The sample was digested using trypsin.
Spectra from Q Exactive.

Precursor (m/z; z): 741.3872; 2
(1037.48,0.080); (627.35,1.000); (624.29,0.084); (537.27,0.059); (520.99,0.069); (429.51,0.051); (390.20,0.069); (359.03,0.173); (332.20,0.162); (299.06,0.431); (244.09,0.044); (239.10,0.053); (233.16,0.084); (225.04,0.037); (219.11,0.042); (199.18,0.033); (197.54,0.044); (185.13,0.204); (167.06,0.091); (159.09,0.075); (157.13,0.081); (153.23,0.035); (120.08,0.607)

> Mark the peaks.
y3 = 390.20; y4 = 537.27; y5 = 624.29; y9 = 1037.48; b2 = 185.13; b3 = 332.20; a2 = 157.13; F immonium = 120.08

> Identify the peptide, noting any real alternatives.
1. LAFLANEVSFNEK - secure, 99%

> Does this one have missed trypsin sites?
No site was missed.

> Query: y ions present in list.
y3, y4, y5 and y9.

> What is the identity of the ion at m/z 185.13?
You are looking at b2 at m/z 185.13, which corresponds to the first 2 residues (LA), charge 1+.